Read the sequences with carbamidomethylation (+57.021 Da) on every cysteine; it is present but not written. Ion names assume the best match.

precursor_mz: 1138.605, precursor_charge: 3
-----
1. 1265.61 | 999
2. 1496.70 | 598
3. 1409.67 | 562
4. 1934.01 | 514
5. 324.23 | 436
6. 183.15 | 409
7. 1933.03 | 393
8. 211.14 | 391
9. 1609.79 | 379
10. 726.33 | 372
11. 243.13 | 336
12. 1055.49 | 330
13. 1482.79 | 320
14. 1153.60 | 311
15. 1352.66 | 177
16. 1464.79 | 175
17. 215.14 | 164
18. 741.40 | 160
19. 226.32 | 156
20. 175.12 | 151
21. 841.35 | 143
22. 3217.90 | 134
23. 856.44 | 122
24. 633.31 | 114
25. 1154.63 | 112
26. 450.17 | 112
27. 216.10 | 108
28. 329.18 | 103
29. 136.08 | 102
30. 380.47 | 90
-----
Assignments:
| m/z | ion |
|---|---|
| 175.12 | y1+ +R |
| 450.17 | y3+ +CD |
| 726.33 | y5+ +YL |
| 841.35 | y6+ +D |
| 1055.49 | y8+ +TL |
| 1265.61 | y10+ +PI |
| 633.31 | y10++ |
| 1352.66 | y11+ +S |
| 1409.67 | y12+ +G |
| 1496.70 | y13+ +S |
| 1609.79 | y14+ +L |
| 1933.03 | y17+ +PIL |
| 243.13 | b2+ +EI |
| 856.44 | b7+ |
| 1153.60 | b10+ +PSI |
| 741.40 | b13++ +TNI |
| 1482.79 | b27++ |
| 215.14 | a2+ |
| 183.15 | IP-CO internal |
| 211.14 | IP internal |
| 216.10 | TN internal |
| 324.23 | IPI internal |
| 329.18 | ITN internal |
| 136.08 | imm. Y |
Shortlist: {"EIIEKENPSITNIPILLSGSPITLDYLCDR": "90%"}
Modified residues: only the fixed ones | Formula: C151H249N37O50S | Monoisotopic mass: 3412.7800 Da | Matched intensity: 86% | Bonds covered: 14 of 29

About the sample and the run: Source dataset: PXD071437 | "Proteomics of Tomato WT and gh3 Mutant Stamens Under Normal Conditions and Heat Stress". Taxon: Solanum lycopersicum. Sample details: strain: Micro-Tom; material: stamens from 10 mm floral buds. Proteolytic enzyme: trypsin. The mass spectrometer was Q Exactive.